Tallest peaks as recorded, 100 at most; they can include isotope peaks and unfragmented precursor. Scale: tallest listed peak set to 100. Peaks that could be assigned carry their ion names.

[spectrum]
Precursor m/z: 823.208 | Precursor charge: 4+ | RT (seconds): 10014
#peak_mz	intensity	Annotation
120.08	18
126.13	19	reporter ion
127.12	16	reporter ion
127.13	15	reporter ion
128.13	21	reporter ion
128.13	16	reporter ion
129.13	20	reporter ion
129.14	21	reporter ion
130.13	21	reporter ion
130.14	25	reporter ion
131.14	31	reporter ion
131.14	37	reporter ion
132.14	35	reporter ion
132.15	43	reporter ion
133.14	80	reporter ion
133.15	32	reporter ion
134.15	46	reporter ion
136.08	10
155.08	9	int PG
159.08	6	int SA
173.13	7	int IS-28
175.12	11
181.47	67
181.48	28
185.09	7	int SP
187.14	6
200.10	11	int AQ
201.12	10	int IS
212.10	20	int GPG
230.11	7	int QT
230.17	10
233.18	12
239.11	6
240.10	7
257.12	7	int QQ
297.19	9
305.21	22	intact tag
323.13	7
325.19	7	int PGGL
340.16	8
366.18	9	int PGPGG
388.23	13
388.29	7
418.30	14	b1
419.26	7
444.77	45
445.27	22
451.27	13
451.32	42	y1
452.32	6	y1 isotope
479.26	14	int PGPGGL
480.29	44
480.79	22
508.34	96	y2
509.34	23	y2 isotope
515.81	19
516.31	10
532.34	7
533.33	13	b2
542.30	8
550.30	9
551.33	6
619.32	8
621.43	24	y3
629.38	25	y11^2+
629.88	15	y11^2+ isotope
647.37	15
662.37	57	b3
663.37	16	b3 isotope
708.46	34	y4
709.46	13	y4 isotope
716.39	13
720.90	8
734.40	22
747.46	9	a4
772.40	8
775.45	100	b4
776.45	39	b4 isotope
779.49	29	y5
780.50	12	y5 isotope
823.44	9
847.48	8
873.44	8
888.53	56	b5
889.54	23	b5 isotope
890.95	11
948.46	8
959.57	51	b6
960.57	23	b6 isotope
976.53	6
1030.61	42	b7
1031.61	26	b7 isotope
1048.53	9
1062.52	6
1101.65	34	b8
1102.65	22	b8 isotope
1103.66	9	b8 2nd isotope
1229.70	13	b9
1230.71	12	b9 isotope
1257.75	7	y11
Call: (tmtpro)-LDEILAAAQQTISASESPGPGGLASLGK(tmtpro)
Estimated confidence: near certain, 99%
Not ruled out: n/a
PTMs: a TMTpro tag on the N-terminus and a TMTpro tag on K28 | Formula: C131[13C]14H243N33[15N]4O48 | Theoretical neutral mass: 3288.8062 Da | Order taken from the database: Q10-S17, P18-L23

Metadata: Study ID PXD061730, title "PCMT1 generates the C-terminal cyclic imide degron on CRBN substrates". The study's record names Homo sapiens and Mus musculus. The sample: run type: fraction series; material: hippocampus; tmt channels: wild type and Crbn knockout mice (4 each); fraction: 7. The digesting enzyme was trypsin. Mass spectrometer Orbitrap Eclipse, fragmentation HCD.